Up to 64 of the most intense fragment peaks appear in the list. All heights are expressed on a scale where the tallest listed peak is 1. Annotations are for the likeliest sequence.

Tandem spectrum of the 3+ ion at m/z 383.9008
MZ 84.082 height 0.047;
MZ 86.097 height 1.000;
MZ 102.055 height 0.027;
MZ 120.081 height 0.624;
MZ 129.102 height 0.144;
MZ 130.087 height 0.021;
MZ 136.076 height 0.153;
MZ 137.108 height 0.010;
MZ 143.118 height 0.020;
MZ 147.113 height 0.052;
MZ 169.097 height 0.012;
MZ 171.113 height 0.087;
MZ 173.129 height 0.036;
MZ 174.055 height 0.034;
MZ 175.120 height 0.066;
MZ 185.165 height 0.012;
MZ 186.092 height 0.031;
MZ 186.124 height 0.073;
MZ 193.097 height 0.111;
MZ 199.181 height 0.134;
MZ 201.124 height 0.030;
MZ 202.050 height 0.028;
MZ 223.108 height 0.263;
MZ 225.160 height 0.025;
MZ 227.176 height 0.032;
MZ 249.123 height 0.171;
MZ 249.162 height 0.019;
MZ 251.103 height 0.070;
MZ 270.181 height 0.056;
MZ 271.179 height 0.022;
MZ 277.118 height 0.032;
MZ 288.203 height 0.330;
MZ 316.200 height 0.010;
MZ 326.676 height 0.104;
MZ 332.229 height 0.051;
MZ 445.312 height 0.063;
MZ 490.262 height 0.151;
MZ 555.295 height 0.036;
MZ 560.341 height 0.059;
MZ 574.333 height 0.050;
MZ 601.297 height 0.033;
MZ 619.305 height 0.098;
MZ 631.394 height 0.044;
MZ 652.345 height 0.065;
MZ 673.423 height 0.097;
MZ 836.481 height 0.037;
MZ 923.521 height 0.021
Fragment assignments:
84.082 → immonium K-NH3
86.097 → immonium L/I
129.102 → y1-H2O
130.087 → y1-NH3
136.076 → immonium Y
147.113 → y1
199.181 → a2
227.176 → b2
332.229 → y3
445.312 → y4
560.341 → y5
673.423 → y6
836.481 → y7
923.521 → y8
Proposed peptide: ILSYLDIGKK (confidence 99%)
PTMs: none
Formula: C54H92N12O15
Calculated mass: 1148.6805 Da
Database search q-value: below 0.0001
From protein: Aldehyde dehydrogenase (adh, A1B4L2)
Protein positions: 354-363
Organism: Paracoccus denitrificans
Measured neutral mass: 1148.681 Da

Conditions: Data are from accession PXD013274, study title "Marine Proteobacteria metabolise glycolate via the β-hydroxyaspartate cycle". Derived from Paracoccus denitrificans PD1222. Protease used: trypsin. The data come from Q Exactive.